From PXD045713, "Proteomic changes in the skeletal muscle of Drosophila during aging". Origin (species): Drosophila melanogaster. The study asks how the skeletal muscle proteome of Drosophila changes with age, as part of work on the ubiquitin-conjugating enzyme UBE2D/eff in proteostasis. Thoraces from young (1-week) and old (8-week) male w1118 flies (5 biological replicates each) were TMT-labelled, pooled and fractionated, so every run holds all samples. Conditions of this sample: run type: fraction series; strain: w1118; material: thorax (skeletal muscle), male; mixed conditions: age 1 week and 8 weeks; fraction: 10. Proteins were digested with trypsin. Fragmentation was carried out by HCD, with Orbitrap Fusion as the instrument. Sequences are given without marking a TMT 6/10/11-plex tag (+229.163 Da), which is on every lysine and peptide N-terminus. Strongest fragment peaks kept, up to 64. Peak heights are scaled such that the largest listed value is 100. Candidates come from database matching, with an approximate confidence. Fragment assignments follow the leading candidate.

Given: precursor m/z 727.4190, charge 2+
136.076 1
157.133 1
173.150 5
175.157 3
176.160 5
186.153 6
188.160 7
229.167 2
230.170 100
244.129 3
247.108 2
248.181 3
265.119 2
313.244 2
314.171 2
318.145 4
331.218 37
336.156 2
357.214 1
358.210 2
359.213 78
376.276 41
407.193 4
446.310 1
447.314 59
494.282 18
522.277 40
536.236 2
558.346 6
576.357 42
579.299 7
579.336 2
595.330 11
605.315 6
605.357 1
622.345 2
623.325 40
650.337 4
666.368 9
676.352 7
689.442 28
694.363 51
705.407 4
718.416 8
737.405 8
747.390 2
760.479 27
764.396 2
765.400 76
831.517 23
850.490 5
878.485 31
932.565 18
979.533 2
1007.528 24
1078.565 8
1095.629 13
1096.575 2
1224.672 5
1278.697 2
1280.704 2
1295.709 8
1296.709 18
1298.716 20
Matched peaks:
* 376.276 = y1 +K
* 447.314 = y2 +A
* 576.357 = y3 +E
* 689.442 = y4 +I
* 760.479 = y5 +A
* 831.517 = y6 +A
* 932.565 = y7 +T
* 1095.629 = y8 +Y
* 359.213 = b1 +E
* 522.277 = b2 +Y
* 623.325 = b3 +T
* 694.363 = b4 +A
* 765.400 = b5 +A
* 878.485 = b6 +I
* 1007.528 = b7 +E
* 1078.565 = b8 +A
* 558.346 = y3-H2O
* 605.315 = b3-H2O
* 676.352 = b4-H2O
* 747.390 = b5-H2O
* 331.218 = a1
* 494.282 = a2
* 595.330 = a3
* 666.368 = a4
* 737.405 = a5
* 850.490 = a6
* 979.533 = a7
* 718.416 = precursor-H2O 2+
* 244.129 = int. TAA
* 247.108 = int. YT-H2O
* 265.119 = int. YT
* 314.171 = int. AIE
* 318.145 = int. YTA-H2O
* 336.156 = int. YTA
* 357.214 = int. TAAI
* 407.193 = int. YTAA
* 136.076 = immonium Y
* 230.170 = cleaved tag
Match: EYTAAIEAK
How sure: 0.99
PTMs: only the fixed ones; Intensity explained: 88%; Bond coverage: 8 of 8; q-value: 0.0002; Order not fixed by the main ion series: none